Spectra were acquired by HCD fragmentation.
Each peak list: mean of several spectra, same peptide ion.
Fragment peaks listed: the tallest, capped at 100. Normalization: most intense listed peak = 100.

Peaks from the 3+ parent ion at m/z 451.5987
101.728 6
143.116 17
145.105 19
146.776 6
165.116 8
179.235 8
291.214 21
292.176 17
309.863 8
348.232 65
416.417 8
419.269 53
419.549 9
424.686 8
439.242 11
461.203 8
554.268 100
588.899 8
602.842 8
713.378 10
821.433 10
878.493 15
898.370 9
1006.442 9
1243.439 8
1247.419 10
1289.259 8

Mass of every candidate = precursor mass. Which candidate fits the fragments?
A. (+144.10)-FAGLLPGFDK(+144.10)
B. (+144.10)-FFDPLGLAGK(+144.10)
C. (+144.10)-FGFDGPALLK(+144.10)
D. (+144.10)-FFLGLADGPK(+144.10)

(+144.10)-FFDPLGLAGK(+144.10), option B.

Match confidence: very strong, 99%
Annotation:
* 145.11 = intact tag
* 291.21 = y1
* 292.18 = b1
* 348.23 = y2
* 419.27 = y3
* 439.24 = b2
* 554.27 = b3
* 821.43 = b6